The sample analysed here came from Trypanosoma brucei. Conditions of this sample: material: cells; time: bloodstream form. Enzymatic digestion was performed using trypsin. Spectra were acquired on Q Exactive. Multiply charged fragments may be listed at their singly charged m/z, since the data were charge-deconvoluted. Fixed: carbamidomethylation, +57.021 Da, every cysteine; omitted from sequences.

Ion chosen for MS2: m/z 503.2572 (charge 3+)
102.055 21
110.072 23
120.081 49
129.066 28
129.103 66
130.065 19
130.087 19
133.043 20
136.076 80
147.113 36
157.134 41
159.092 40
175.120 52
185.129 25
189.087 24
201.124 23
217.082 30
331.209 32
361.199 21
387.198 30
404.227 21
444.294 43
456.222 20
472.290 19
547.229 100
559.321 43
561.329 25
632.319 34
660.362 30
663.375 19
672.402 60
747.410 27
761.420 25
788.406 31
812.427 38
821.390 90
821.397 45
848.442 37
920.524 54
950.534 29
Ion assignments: imm. E 102.055; imm. C(cam) 133.043; y_1 175.120; y_3 331.209; b_3 387.198; y_4 444.294; b_4 547.229; y_5 559.321; y_6 660.362; y_7 761.420; y_8 848.442
Peptide matches: {"RTECISTTDLVGR": "confident, 99%"}
Molecular formula: C60H106N20O23S
Intensity explained: 29%
Backbone bonds with an ion: 9 of 12
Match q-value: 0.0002
Protein: Ethanolamine-phosphate cytidylyltransferase (Tb11.01.5730, Q382C3)
Species: Trypanosoma brucei
Residues the ladder does not order: R1-E3, V11-G12